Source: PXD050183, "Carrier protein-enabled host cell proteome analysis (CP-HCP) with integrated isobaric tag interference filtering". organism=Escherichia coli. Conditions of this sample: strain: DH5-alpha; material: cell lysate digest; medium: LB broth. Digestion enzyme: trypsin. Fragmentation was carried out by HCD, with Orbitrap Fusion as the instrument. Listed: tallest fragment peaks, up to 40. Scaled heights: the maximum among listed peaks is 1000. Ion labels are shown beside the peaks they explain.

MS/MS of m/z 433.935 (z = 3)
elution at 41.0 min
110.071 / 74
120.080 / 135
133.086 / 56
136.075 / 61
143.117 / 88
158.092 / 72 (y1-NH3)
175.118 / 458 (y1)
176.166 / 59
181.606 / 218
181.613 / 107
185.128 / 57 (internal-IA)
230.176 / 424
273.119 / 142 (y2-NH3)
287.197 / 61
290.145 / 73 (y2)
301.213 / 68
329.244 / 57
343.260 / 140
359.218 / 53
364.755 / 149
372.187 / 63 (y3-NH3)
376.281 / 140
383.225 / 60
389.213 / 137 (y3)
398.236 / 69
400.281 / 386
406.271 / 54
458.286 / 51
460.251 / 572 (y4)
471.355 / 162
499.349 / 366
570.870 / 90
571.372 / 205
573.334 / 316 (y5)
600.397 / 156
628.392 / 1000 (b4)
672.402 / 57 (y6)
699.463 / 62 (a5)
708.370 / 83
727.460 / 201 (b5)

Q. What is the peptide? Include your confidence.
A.
* [TMT6plex]-LGVEVIAVDR (secure, 99%)

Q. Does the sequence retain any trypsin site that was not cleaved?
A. Missed cleavages: none.